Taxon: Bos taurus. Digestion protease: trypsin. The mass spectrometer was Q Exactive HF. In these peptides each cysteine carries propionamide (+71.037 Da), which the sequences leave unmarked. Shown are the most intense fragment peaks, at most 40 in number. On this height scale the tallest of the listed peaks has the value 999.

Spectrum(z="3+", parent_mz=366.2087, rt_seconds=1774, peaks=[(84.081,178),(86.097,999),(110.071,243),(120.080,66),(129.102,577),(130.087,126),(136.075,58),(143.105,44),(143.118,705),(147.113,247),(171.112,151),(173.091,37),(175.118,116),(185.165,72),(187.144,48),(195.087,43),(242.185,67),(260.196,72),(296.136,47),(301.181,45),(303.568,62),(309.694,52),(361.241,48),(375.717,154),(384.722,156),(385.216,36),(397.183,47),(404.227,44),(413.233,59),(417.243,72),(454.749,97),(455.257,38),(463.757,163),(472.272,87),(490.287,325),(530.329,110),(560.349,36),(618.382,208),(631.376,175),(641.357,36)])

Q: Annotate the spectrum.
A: 175.12: y1, 417.24: y3, 530.33: y4, 631.38: y5, 384.72: y6++, 413.23: y7++, 463.76: y8++, 171.11: b2, 375.72: y6-H2O++, 404.23: y7-H2O++, 454.75: y8-H2O++, 143.12: a2, 195.09: GH internal, 296.14: TGH internal, 397.18: TGHT internal, 86.10: imm L/I, 110.07: imm H

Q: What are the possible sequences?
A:
#1 GITGHTLLER | 99%